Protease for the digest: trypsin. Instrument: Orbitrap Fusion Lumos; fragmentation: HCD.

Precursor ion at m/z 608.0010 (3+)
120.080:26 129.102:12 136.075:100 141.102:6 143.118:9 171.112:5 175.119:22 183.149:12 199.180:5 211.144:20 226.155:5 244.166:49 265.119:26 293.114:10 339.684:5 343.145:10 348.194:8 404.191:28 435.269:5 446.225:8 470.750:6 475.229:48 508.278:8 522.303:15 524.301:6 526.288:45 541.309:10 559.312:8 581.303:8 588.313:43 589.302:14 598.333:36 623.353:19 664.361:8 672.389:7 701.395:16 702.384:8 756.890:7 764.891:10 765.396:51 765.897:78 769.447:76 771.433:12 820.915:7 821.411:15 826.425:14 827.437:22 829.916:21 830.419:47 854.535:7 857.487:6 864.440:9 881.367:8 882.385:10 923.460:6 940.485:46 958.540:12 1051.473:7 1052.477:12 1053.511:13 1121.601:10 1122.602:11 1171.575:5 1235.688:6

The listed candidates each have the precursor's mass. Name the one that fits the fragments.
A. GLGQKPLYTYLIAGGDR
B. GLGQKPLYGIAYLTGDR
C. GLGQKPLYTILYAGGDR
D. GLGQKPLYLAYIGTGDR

A, GLGQKPLYTYLIAGGDR. Count the b and y ions that match: 10 for A, 3 for B, 7 for C and 3 for D.

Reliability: almost certain, 99%
Identified fragments:
ion	m/z
Imm-Y	136.075
a2	143.118
b2	171.112
y1	175.119
y4	404.191
y5	475.229
y6	588.313
y7	701.395
b8	857.487
y8	864.440
b9	958.540
b10	1121.601
b10 iso1	1122.602
Probably mixed in: YESDRTELGFTSFIR, charge 3, m/z 607.63; its peaks: b2 293.114, y3 435.269, y4 522.303, y5 623.353, y7 827.437, b7 881.367, b9 1051.473